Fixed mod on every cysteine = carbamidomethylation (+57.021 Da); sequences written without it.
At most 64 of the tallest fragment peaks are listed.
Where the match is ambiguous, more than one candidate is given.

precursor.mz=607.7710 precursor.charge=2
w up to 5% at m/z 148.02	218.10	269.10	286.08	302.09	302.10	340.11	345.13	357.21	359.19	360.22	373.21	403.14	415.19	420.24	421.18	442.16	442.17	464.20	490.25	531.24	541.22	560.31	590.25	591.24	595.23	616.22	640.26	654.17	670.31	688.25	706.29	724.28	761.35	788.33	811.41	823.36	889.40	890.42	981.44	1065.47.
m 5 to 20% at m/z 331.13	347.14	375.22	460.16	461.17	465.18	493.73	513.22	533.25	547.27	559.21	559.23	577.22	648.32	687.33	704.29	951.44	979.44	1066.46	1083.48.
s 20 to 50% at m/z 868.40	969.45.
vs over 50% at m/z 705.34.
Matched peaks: 375.22 y3; 490.25 y4; 547.27 y5; 648.32 y6; 705.34 y7; 868.40 y8; 969.45 y9; 1083.48 y10; 347.14 b3; 357.21 y3-H2O; 687.33 y7-H2O; 951.44 y9-H2O; 1065.47 y10-H2O; 1066.46 y10-NH3; 533.25 y10-H2O++; 331.13 internal-GTGD; 403.14 internal-TGDE
Proposed peptide: MNTYGTGDEVK, probability 99%
Modified residues: none | Formula: C50H79N13O20S | Intensity explained: 58% | Bond coverage: 8 of 10 | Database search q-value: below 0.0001 | Order taken from the database: E9-K11

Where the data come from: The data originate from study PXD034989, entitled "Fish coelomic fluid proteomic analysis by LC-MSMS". Enzyme used for proteolysis: trypsin. Recorded on timsTOF Pro.